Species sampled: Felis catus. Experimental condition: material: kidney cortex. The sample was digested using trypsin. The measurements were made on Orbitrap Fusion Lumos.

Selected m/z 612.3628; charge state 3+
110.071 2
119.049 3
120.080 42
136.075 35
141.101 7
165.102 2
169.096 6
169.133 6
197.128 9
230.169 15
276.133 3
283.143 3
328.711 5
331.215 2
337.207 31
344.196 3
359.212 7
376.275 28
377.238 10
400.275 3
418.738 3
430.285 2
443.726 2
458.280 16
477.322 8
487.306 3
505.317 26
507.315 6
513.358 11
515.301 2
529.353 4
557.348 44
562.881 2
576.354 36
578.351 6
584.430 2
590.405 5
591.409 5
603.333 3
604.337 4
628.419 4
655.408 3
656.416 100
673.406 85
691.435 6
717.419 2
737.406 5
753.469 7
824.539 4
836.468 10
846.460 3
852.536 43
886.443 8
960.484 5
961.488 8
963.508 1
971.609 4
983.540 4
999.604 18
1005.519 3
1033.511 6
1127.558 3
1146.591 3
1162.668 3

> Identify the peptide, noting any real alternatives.
[TMT6plex]-EVVVPVFYPAEK[TMT6plex] - 0.99

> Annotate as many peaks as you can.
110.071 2 unknown
119.049 3 unknown
120.080 42 imm(F)
136.075 35 imm(Y)
141.101 7 int(PA-CO)
165.102 2 unknown
169.096 6 int(PA)
169.133 6 int(VP-CO)
197.128 9 int(VP)
230.169 15 whole tag
276.133 3 unknown
283.143 3 unknown
328.711 5 unknown
331.215 2 a1
337.207 31 y4++
344.196 3 int(PVF)
359.212 7 b1
376.275 28 y1
377.238 10 unknown
400.275 3 unknown
418.738 3 y5++
430.285 2 a2
443.726 2 unknown
458.280 16 b2
477.322 8 unknown
487.306 3 y2-H2O
505.317 26 y2
507.315 6 unknown
513.358 11 unknown
515.301 2 unknown
529.353 4 a3
557.348 44 b3
562.881 2 unknown
576.354 36 y3
578.351 6 unknown
584.430 2 unknown
590.405 5 unknown
591.409 5 unknown
603.333 3 unknown
604.337 4 unknown
628.419 4 a4
655.408 3 unknown
656.416 100 b4
673.406 85 y4
691.435 6 unknown
717.419 2 unknown
737.406 5 unknown
753.469 7 b5
824.539 4 a6
836.468 10 y5
846.460 3 unknown
852.536 43 b6
886.443 8 unknown
960.484 5 unknown
961.488 8 unknown
963.508 1 unknown
971.609 4 a7
983.540 4 y6
999.604 18 b7
1005.519 3 unknown
1033.511 6 unknown
1127.558 3 unknown
1146.591 3 unknown
1162.668 3 b8
Probable second peptide in the scan: [TMT6plex]-IGDEGQGFIIAMK[TMT6plex]/3 at m/z 613.01, with b2 at 400.275; y2 at 507.315; b3 at 515.301; y3 at 578.351; y4 at 691.435; b7 at 886.443; b8 at 1033.511; b9 at 1146.591